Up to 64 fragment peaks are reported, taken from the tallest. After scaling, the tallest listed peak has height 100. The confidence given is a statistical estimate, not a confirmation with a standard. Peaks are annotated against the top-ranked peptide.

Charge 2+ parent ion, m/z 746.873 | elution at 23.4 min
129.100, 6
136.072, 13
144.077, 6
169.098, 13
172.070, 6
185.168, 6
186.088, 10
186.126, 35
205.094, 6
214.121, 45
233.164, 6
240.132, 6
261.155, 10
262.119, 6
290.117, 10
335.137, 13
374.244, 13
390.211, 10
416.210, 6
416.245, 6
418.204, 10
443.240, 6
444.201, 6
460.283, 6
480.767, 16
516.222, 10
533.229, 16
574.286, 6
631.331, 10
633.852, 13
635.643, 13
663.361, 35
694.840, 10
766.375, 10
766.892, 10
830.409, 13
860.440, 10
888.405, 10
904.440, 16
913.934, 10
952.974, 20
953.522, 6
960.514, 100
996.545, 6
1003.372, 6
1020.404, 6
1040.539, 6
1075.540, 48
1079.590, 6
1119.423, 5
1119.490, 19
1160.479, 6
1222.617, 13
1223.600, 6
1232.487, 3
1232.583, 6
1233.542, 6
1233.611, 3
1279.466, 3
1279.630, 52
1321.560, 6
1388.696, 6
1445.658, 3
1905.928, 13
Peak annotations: 960.514 is y9, 480.767 is y9++, 1075.540 is y10 +D, 1222.617 is y11 +F, 1279.630 is y12 +G, 214.121 is b2 +NV, 418.204 is b4 +GF, 533.229 is b5 +D, 830.409 is b8 +PSL, 129.100 is y1-H2O, 186.126 is a2, 390.211 is a4, 186.088 is int. QG
Peptide call: NVGFDPSLPQGSFK
Certainty: 90%
PTMs: none
Elemental formula: C68H101N17O21
Bonds covered: 5 of 13
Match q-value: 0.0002
Order taken from the database: N1-V2, P6-L8, P9-K14

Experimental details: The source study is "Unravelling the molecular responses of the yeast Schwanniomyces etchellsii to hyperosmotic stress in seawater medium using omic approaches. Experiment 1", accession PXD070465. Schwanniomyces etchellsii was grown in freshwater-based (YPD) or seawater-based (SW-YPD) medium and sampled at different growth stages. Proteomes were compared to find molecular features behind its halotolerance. Recorded for this sample: organism: Schwanniomyces etchellsii; strain: CECT 11406; material: yeast cells. The sample was digested using trypsin. Measurements were performed with TripleTOF 6600+ as the instrument.